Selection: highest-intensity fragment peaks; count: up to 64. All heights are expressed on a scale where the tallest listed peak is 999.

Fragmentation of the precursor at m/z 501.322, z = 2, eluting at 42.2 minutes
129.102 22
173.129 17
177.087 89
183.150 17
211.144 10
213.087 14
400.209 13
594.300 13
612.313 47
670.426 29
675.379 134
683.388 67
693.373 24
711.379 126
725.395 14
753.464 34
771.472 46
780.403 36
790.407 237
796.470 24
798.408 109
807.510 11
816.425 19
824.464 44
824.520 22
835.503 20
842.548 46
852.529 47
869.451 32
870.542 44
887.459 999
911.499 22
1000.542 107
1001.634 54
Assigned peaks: b6 = 670.426; b7 = 771.472; b8 = 870.542; b7-H2O = 753.464; b8-H2O = 852.529; a8 = 842.548; p = 1001.634
Plausible peptides:
* KTKALQTVI, 90%
Elemental formula: C45H84N12O13; Calculated monoisotopic mass: 1000.6281 Da; Intensity explained: 12%; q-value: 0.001; Measured neutral mass: 1000.629 Da; Order taken from the database: K1-Q6

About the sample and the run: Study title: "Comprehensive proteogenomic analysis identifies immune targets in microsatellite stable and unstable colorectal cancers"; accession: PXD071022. The sample originates from Homo sapiens. The sample: material: primary tumor tissue (colon); clinical group: colorectal adenocarcinoma; extract: HLA class I peptides (W6/32 immunoprecipitation). The peptides went into the measurement without being digested by a protease. The instrument used was Orbitrap Ascend.